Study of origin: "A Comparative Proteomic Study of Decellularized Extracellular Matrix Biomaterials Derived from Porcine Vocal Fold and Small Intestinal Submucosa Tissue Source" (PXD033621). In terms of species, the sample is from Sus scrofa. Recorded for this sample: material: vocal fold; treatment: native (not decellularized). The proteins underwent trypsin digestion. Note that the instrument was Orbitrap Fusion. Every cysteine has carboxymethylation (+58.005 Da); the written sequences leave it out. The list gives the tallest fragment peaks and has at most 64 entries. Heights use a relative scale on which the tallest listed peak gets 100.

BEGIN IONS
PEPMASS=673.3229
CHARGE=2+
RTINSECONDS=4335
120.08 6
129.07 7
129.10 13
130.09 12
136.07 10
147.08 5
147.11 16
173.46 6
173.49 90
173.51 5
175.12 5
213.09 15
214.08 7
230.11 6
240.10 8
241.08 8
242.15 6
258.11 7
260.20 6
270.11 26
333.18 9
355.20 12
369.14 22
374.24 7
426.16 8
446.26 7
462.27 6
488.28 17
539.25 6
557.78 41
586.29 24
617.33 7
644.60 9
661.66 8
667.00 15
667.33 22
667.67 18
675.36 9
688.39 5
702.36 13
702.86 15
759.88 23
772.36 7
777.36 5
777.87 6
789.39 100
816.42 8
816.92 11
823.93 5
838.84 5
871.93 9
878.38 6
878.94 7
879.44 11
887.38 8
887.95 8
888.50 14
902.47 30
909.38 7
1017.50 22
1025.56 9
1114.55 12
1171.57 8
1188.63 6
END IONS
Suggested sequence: SSGPDLN[Deamidated]WNNLK
Match confidence: 80%
Other contenders: SSGPDLNWN[Deamidated]NLK - 10%
Same sequence; the site is what is uncertain.
Measured neutral mass: 1344.631 Da
Peak labels (top candidate): y1+ (147.11); y2+ (260.20); y3+ (374.24); y4+ (488.28); y6+ (789.39); y7+ (902.47); y8+ (1017.50); y9+ (1114.55); y9++ (557.78); y10+ (1171.57); y10++ (586.29); y1-H2O+ (129.10); y1-NH3+ (130.09); y6-NH3+ (772.36); b3-H2O+ (214.08); b5-H2O+ (426.16); b6-H2O+ (539.25); a2+ (147.08); int GPD (270.11)